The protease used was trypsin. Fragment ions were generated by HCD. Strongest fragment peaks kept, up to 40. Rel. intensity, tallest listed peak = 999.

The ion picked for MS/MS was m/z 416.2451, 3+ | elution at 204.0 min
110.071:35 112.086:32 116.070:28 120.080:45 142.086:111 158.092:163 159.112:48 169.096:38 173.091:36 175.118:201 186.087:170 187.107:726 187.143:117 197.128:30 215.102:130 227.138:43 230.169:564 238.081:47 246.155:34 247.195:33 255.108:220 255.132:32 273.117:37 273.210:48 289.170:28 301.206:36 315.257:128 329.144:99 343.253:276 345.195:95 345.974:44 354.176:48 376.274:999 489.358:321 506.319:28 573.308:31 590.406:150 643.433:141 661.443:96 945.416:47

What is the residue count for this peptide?
Length: 10 residues.

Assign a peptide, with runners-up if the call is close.
DVNASVATIK(tmt) (high, 99%)

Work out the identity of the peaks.
376.274 (y1); 187.107 (a2); 230.169 (intact tag); 489.358 (y2); 255.108 (internal NAS-H2O); 186.087 (internal NA); 158.092 (internal NA-CO); 590.406 (y3); 643.433 (y4-H2O); 215.102 (b2); 329.144 (b3); 661.443 (y4); 273.117 (internal NAS); 173.091 (internal AT)